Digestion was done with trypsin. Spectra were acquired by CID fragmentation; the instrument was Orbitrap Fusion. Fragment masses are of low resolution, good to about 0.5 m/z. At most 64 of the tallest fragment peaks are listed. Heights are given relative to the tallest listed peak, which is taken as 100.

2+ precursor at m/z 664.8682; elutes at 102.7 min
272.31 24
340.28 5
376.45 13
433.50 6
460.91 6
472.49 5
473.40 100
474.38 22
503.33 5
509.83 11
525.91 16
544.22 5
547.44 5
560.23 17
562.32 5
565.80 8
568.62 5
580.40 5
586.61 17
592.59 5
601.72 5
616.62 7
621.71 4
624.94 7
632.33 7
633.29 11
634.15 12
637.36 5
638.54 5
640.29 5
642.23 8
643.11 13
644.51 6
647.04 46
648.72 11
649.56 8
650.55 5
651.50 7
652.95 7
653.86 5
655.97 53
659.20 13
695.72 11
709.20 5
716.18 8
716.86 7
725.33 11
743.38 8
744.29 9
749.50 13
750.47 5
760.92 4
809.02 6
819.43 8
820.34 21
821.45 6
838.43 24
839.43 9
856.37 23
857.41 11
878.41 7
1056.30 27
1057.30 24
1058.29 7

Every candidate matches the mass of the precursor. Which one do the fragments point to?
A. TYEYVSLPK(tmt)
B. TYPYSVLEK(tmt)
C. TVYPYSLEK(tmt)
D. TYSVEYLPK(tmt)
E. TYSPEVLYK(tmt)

TYSVEYLPK(tmt), labeled D. Ion matches (b and y): 6 for A, 1 for B, 2 for C, 8 for D and 1 for E.

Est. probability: 99%
Annotated peaks: 376.45 [y1], 473.40 [y2], 474.38 [y2 isotope], 562.32 [b5-H2O], 580.40 [b5], 586.61 [y3], 655.97 [precursor-H2O++], 725.33 [b6-H2O], 743.38 [b6], 749.50 [y4], 750.47 [y4 isotope], 838.43 [b7-H2O], 839.43 [b7-H2O isotope], 856.37 [b7], 857.41 [b7 isotope]